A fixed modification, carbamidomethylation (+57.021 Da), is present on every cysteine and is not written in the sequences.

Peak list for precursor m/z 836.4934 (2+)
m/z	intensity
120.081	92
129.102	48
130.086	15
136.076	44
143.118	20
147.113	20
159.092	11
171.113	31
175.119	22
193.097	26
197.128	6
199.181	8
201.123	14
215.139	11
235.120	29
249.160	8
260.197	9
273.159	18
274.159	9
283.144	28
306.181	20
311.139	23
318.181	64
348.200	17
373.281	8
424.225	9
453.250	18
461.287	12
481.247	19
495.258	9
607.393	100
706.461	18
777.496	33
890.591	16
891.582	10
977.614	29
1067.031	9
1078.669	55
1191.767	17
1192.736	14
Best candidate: AVFYLTSLAVPHLIK
Confidence: 99%
Modifications: none
Elemental formula: C82H130N18O19
Calculated monoisotopic mass: 1670.9760 Da
Error: -2.2 ppm
Matched intensity: 80%
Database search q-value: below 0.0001
Protein's organism: Nematostella vectensis
Neutral mass: 1670.972 Da
Order taken from the database: A1-V2, P11-H12
Peaks accounted for: 147.113 y(1), 260.197 y(2), 373.281 y(3), 607.393 y(5), 706.461 y(6), 777.496 y(7), 890.591 y(8), 977.614 y(9), 1078.669 y(10), 171.113 b(2), 318.181 b(3), 481.247 b(4), 129.102 y(1)-H2O, 130.086 y(1)-NH3, 143.118 a(2), 453.250 a(4), 197.128 int(VP), 201.123 int(SL), 215.139 int(LT), 235.120 int(PH), 283.144 int(FY-CO), 311.139 int(FY), 424.225 int(FYL), 461.287 int(PHLI), 120.081 Imm-F, 136.076 Imm-Y

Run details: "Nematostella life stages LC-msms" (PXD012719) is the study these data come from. The biological material was derived from Nematostella vectensis. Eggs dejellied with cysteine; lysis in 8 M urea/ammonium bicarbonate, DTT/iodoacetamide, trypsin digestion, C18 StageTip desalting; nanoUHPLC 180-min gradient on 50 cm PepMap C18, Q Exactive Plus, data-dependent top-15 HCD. Protease for the digest: trypsin. Fragmentation by HCD.